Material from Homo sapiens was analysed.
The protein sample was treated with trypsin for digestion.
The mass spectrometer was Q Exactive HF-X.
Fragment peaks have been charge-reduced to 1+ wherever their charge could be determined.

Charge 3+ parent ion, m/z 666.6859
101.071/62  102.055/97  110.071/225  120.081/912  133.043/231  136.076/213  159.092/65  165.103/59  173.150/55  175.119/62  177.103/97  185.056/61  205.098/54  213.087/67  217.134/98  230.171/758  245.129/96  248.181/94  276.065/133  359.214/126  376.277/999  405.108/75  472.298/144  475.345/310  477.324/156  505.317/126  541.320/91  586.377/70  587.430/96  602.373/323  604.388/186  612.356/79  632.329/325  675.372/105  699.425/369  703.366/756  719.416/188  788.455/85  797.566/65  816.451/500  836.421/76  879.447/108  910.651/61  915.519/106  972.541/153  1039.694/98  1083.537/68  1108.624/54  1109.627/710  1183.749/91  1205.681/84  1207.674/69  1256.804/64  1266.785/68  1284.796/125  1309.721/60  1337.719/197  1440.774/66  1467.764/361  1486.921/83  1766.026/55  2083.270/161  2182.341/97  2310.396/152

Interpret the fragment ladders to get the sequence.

The 3+ precursor ion, m/z 666.6859, has neutral mass 1997.036 Da.

y series, read from the C-terminus, starting from water plus a proton (19.018):
y1 376.277: +357.259 = K(+229.16)
y2 475.345: +99.068 = V
y3 604.388: +129.043 = E
y4 719.416: +115.028 = D
y5 879.447: +160.031 = C(+57.02)
y7 1083.537: +204.090 = a mass that would fit F + G
What is left from the last y ion to MH+: 914.51 = a stretch of undetermined residues

Series: b; read from: N-terminus; start: a proton (1.007):
b1 359.214: +358.207 = E with the terminal +229.16
b2 472.298: +113.084 = L/I
b3 632.329: +160.031 = C(+57.02)
b4 703.366: +71.037 = A
b5 816.451: +113.085 = L/I
b6 915.519: +99.068 = V
b7 972.541: +57.022 = G

b 972.541 plus y 879.447 differs from the neutral mass plus two protons by 147.06 = F

We match the spectrum to (tmt)-EIC(cam)ALVGFC(cam)DEVK(tmt), calculated mass 1997.037 Da. Note that the steps do not separate L from I.

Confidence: near certain, 99%
Peaks accounted for: 376.28 = y(1) +K(tmt) | 475.35 = y(2) +V | 604.39 = y(3) +E | 719.42 = y(4) +D | 879.45 = y(5) +C(cam) | 1083.54 = y(7) +GF | 359.21 = b(1) +(tmt)-E | 472.30 = b(2) +I | 632.33 = b(3) +C(cam) | 703.37 = b(4) +A | 816.45 = b(5) +L | 915.52 = b(6) +V | 972.54 = b(7) +G | 586.38 = y(3)-H2O | 675.37 = a(4) | 788.46 = a(5) | 177.10 = internal-GF-CO | 205.10 = internal-GF | 276.07 = internal-C(cam)D | 405.11 = internal-C(cam)DE | 102.06 = E immonium | 120.08 = F immonium | 133.04 = C(cam) immonium | 230.17 = tag ion